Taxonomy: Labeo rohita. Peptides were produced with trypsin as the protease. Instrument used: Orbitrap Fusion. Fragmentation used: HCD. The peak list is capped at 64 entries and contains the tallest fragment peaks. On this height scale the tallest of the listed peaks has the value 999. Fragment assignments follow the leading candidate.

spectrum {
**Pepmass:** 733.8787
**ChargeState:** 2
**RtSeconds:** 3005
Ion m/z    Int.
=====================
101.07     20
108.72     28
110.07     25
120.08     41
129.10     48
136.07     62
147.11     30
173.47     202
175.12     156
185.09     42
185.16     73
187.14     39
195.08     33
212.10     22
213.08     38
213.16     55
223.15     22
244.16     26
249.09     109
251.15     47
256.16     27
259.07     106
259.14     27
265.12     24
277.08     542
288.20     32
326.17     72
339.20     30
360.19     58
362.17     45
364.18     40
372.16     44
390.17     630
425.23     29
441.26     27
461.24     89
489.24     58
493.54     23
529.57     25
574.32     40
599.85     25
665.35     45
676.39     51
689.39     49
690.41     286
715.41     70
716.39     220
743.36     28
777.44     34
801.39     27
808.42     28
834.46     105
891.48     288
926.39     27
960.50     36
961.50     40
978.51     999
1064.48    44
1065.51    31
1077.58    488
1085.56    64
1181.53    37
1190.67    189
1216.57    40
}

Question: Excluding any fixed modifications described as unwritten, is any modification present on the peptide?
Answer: Yes. The peptide carries the following: oxidation on M1.

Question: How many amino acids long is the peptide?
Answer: Residues: 14.

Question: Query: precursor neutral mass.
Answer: 1465.743 Da = 2 × (m/z − 1.00728).

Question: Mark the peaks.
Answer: 175.12 (y(1)); 185.16 (int(LV-CO)); 213.08 (b(2)-CH4SO); 213.16 (int(LV)); 249.09 (a(2)); 259.07 (b(2)-H2O); 277.08 (b(2)); 288.20 (y(2)); 326.17 (b(3)-CH4SO); 362.17 (a(3)); 372.16 (b(3)-H2O); 390.17 (b(3)); 489.24 (b(4)); 676.39 (y(6)); 777.44 (y(7)); 834.46 (y(8)); 891.48 (y(9)); 960.50 (y(10)-H2O); 961.50 (y(10)-H2O isotope); 978.51 (y(10)); 1077.58 (y(11)); 1190.67 (y(12))

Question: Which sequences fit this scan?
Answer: M(ox)ELVSGGTTSTVLR, probability 99%

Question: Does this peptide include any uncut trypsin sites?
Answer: Zero missed sites.